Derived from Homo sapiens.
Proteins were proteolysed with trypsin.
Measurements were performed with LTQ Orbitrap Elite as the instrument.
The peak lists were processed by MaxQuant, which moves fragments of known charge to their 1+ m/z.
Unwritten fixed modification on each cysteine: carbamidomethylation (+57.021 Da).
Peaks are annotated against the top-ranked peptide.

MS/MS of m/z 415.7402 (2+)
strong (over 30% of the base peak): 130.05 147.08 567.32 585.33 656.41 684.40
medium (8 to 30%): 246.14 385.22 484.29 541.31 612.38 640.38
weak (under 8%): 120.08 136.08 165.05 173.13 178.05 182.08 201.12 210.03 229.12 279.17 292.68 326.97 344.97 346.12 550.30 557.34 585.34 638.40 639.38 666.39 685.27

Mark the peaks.
147.08 = y1 +Q, 246.14 = y2 +V, 385.22 = b3 +RLD, 484.29 = b4 +V, 585.33 = b5 +T, 684.40 = b6 +V, 130.05 = y1-NH3, 229.12 = y2-NH3, 567.32 = b5-H2O, 666.39 = b6-H2O, 557.34 = a5, 656.41 = a6, 173.13 = int VT-CO, 201.12 = int VT

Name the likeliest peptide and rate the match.
RLDVTVQ (0.95)

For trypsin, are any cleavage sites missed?
The enzyme failed to cut after R1, giving a count of 1.